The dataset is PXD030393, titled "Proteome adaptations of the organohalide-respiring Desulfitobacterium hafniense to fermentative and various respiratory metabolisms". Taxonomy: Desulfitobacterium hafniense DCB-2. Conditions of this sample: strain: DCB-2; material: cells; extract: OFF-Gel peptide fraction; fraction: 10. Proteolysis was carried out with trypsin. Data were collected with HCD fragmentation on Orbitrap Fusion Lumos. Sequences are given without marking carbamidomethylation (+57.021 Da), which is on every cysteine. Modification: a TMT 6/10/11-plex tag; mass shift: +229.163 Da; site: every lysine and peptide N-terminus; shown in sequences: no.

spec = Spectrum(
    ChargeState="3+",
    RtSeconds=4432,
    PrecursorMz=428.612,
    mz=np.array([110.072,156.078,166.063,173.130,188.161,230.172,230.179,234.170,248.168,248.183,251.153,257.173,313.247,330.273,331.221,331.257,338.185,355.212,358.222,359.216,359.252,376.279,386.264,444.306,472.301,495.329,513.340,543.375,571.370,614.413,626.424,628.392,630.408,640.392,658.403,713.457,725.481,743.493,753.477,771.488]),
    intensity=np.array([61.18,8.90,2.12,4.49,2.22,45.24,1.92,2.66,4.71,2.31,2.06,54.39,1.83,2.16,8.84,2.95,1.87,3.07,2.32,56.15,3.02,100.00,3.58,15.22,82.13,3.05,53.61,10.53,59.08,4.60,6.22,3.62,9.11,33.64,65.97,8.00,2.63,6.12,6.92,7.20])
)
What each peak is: y1 +K (376.279), y2 +H (513.340), y2++ (257.173), y3 +L (626.424), y4 +S (713.457), b1 +E (359.216), b2 +L (472.301), b3 +V (571.370), b4 +S (658.403), b5 +L (771.488), y1-NH3 (359.252), y2-H2O (495.329), b4-H2O (640.392), b5-H2O (753.477), a1 (331.221), a2 (444.306), a3 (543.375), a4 (630.408), a5 (743.493), int LH (251.153), int SLH (338.185), imm. H (110.072), tag ion (230.172)
Peptide call: ELVSLHK (0.99)
PTMs: only the fixed ones
Calculated mass: 1282.8015 Da
Matched intensity: 93%
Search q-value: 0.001
Organism: Desulfitobacterium hafniense
Order taken from the database: none